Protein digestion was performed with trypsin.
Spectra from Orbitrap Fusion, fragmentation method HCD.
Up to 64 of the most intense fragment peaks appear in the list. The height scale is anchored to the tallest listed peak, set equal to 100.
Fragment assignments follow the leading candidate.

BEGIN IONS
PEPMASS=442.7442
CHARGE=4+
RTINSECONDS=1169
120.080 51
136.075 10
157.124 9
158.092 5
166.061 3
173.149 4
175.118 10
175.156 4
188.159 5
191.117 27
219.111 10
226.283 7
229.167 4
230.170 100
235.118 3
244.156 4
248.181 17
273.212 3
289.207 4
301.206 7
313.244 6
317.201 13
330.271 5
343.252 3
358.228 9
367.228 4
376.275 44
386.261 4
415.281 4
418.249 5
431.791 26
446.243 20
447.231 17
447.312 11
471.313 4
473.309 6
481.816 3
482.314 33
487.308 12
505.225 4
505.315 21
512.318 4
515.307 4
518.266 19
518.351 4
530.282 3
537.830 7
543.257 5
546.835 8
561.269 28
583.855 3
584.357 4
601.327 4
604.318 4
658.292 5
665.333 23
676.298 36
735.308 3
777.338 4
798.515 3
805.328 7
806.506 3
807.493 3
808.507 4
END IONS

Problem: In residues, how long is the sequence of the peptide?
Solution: Residue count: 9.

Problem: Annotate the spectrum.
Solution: y1 at 376.275, y2 at 505.315, y3++ at 431.791, y4++ at 482.314, y5++ at 546.835, b1 at 317.201, b2 at 446.243, b3 at 561.269, b4 at 676.298, y2-H2O at 487.308, y2-H2O++ at 244.156, y4-H2O++ at 473.309, y5-H2O++ at 537.830, b3-H2O at 543.257, b4-H2O at 658.292, a1 at 289.207, a2 at 418.249, cleaved tag at 230.170

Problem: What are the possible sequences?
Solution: (tmt)-SEDDETK(tmt)EK(tmt)
Chance of being right: 99%